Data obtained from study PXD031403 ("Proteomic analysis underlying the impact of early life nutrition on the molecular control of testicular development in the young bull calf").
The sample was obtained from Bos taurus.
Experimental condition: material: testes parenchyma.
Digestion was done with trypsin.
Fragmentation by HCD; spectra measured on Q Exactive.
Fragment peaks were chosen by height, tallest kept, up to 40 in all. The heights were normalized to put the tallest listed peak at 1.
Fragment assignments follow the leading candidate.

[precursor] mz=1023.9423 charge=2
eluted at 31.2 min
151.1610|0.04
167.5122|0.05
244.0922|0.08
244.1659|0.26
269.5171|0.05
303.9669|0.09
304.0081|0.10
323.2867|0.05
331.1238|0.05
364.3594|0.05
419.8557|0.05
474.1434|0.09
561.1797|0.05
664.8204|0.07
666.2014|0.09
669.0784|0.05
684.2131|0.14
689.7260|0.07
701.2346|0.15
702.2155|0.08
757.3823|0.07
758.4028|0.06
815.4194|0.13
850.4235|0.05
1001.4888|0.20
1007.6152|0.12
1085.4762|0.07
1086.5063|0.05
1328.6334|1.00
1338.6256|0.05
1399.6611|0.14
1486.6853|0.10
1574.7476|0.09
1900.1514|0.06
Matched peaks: 244.1659 = y2, 758.4028 = y7, 815.4194 = y8, 1001.4888 = y10, 1328.6334 = y13, 664.8204 = y13++, 1399.6611 = y14, 1486.6853 = y15, 474.1434 = b4, 561.1797 = b5, 701.2346 = b7-H2O, 702.2155 = b7-NH3, 244.0922 = int NE, 331.1238 = int NES
Peptide: DDNESSAPTEGEGGSELQPK [0.90]
Formula: C81H127N23O39
Calculated mass: 2045.8662 Da
Mass error: +1.9 ppm
Protein: Telomeric repeat-binding factor 2 (TERF2, A0AAA9SI19)
Measured neutral mass: 2045.870 Da
Order not shown by the fragments: D1-E4, P8-E10, G11-E12, G14-Q18, P19-K20